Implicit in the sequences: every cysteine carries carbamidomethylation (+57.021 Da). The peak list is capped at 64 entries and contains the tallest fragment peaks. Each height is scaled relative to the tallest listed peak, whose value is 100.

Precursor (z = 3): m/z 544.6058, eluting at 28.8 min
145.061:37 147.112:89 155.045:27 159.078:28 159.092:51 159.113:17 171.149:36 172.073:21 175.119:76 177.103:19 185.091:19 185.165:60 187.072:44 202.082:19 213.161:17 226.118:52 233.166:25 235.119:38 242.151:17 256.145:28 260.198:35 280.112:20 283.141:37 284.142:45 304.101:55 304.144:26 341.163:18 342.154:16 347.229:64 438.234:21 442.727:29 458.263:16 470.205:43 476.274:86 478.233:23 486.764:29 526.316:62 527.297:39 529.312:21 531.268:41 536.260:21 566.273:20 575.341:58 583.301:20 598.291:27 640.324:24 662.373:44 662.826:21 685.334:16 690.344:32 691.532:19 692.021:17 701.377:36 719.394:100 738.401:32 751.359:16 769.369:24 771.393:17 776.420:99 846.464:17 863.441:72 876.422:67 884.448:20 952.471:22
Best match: GNKPWGESGGSVESLK, 99%
Theoretical neutral mass: 1630.7951 Da
Precursor mass error: +0.3 ppm
Cleavages seen: 12 of 15
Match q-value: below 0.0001
Protein's organism: Bos taurus
Observed mass: 1630.796 Da
Peak identities: 147.112 is y1; 260.198 is y2; 347.229 is y3; 476.274 is y4; 575.341 is y5; 662.373 is y6; 719.394 is y7; 776.420 is y8; 863.441 is y9; 172.073 is b2; 583.301 is b5; 640.324 is b6; 769.369 is b7; 458.263 is y4-H2O; 701.377 is y7-H2O; 155.045 is b2-NH3; 283.141 is b3-NH3; 566.273 is b5-NH3; 751.359 is b7-H2O; 145.061 is int SG; 159.078 is int GE-CO; 187.072 is int GE; 202.082 is int SGG; 256.145 is int PW-CO; 284.142 is int PW; 341.163 is int PWG; 470.205 is int PWGE; 159.092 is immonium W

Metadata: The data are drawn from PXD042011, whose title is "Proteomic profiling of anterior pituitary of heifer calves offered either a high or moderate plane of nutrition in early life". Species sampled: Bos taurus. Experimental condition: material: anterior pituitary; time: 21 weeks of age. The protein sample was treated with trypsin for digestion. Data were collected with HCD fragmentation on Q Exactive HF.